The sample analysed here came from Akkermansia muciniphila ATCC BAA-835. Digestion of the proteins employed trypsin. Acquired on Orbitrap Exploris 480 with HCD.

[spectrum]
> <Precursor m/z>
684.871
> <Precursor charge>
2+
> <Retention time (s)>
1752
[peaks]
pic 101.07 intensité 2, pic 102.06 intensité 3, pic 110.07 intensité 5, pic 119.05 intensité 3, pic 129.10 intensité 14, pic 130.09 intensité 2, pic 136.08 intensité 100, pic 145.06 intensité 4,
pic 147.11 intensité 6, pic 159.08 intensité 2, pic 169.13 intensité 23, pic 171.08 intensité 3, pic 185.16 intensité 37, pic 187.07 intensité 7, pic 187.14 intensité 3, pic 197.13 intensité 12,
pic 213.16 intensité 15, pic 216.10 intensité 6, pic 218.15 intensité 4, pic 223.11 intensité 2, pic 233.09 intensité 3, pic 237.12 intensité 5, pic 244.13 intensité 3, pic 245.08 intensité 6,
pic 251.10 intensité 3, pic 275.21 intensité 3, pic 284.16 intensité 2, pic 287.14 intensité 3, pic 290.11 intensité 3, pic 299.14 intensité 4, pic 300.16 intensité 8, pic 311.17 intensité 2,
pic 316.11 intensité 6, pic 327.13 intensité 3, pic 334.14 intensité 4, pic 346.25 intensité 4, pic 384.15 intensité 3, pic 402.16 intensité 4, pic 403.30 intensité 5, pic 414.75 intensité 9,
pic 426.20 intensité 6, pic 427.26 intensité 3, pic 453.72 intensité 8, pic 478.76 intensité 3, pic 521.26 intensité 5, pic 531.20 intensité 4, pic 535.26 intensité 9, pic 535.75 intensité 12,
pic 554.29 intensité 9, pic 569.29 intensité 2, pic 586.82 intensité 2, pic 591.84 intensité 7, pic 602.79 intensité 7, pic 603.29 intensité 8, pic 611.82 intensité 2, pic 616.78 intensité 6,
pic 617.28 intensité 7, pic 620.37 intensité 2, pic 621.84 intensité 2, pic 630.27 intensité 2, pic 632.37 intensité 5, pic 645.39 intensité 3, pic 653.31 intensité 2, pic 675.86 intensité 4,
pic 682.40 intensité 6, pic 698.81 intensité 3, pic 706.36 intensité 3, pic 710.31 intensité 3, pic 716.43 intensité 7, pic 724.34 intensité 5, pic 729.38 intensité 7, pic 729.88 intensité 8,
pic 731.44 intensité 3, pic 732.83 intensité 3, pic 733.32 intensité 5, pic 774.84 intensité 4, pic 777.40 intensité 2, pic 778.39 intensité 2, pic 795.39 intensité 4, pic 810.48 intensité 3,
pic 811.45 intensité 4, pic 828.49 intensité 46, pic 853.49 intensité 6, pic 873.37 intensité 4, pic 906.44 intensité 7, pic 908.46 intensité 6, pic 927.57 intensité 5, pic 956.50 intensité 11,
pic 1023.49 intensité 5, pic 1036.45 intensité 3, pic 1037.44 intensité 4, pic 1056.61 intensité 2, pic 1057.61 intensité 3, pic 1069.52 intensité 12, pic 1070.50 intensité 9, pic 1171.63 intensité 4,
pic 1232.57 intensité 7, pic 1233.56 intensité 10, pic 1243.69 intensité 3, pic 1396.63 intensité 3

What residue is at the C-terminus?
K, that is, lysine.

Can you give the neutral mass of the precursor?
Evaluating 2 × (m/z − 1.00728) gives 1367.727 Da.

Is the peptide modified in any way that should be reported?
None to report.

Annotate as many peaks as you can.
y1+ +K (147.11); y2+ +A (218.15); y3+ +K (346.25); y6+ +AID (645.39); y7+ +A (716.43); y8+ +H (853.49); y8++ (427.26); y9+ +C (956.50); y9++ (478.76); y11++ +IL (591.84); b2+ +GE (187.07); b3+ +I (300.16); b6+ +LCH (653.31); b7+ +A (724.34); b8+ +A (795.39); b9+ +I (908.46); b10+ +D (1023.49); b12++ +KA (611.82); y1-H2O+ (129.10); y1-NH3+ (130.09); a2+ (159.08); prec-H2O++ (675.86); immonium E (102.06); immonium H (110.07)

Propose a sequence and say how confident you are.
GEILCHAAIDKAK - 0.99

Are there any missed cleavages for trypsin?
The enzyme failed to cut after K11, giving a count of 1.